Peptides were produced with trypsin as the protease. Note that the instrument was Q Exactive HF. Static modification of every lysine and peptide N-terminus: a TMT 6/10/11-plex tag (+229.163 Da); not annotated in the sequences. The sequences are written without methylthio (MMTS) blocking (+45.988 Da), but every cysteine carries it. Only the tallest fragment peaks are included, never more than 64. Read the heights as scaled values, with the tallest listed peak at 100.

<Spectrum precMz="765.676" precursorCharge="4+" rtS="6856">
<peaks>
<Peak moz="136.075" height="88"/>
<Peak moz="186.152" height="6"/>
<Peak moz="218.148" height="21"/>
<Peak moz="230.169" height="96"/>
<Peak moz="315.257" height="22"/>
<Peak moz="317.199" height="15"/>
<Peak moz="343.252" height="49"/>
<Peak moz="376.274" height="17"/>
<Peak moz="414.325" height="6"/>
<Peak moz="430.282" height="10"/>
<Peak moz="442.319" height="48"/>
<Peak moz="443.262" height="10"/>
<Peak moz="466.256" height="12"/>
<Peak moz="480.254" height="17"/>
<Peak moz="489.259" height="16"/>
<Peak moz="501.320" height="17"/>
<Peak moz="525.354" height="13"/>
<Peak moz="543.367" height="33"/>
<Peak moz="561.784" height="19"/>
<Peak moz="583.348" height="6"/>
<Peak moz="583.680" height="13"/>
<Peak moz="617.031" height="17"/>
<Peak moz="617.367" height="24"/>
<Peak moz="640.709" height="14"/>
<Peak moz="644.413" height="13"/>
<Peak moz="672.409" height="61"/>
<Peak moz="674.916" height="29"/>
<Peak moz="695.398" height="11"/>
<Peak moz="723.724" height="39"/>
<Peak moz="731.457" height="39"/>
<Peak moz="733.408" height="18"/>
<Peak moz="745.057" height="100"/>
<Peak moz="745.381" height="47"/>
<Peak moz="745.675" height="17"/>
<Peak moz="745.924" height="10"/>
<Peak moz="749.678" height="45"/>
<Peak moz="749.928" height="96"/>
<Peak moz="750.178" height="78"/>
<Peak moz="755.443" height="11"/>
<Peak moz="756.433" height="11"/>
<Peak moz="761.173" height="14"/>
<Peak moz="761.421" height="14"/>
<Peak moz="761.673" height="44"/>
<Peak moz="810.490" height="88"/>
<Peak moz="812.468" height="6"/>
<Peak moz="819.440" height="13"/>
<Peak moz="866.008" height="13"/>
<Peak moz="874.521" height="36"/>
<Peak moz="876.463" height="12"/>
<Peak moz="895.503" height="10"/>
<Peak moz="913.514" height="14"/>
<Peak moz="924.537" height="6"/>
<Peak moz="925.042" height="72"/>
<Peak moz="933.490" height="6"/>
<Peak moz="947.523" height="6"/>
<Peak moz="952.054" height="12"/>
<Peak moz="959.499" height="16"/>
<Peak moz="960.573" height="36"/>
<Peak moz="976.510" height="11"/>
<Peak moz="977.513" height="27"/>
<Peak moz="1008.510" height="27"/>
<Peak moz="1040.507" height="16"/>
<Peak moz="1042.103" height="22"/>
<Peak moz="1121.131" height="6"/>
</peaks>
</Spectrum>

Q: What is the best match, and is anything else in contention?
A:
1. LVTEM(ox)GTYATQSALSSSRPTKK 99%

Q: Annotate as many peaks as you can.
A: 376.27 [y1] | 674.92 [y8++] | 731.46 [y9++] | 810.49 [y11++] | 874.52 [y12++] | 583.35 [y12+++] | 925.04 [y13++] | 617.03 [y13+++] | 640.71 [y14+++] | 1042.10 [y15++] | 1121.13 [y17++] | 343.25 [b1] | 442.32 [b2] | 543.37 [b3] | 672.41 [b4] | 819.44 [b5] | 876.46 [b6] | 977.51 [b7] | 866.01 [y12-NH3++] | 952.05 [y14-NH3++] | 525.35 [b3-H2O] | 755.44 [b5-CH4SO] | 812.47 [b6-CH4SO] | 913.51 [b7-CH4SO] | 959.50 [b7-H2O] | 315.26 [a1] | 414.33 [a2] | 644.41 [a4] | 749.68 [precursor-CH4SO++++] | 761.17 [precursor-H2O++++] | 761.42 [precursor-NH3++++] | 136.08 [immonium Y] | 230.17 [whole tag] | 617.37 [y13+++ isotope] | 749.93 [precursor-CH4SO++++ isotope] | 750.18 [precursor-CH4SO++++ 2nd isotope] | 761.67 [precursor-NH3++++ isotope]

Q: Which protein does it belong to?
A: Coatomer subunit beta (Copb1, Q9JIF7, Mus musculus), residues 514 to 535; number of other genes with the same peptide: 1.

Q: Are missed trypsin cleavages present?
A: Yes; the enzyme missed 1, after K21.

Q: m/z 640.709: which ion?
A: What appears at m/z 640.709 is y14+++, namely the last 14 residues (ATQSALSSSRPTKK), charge 3+.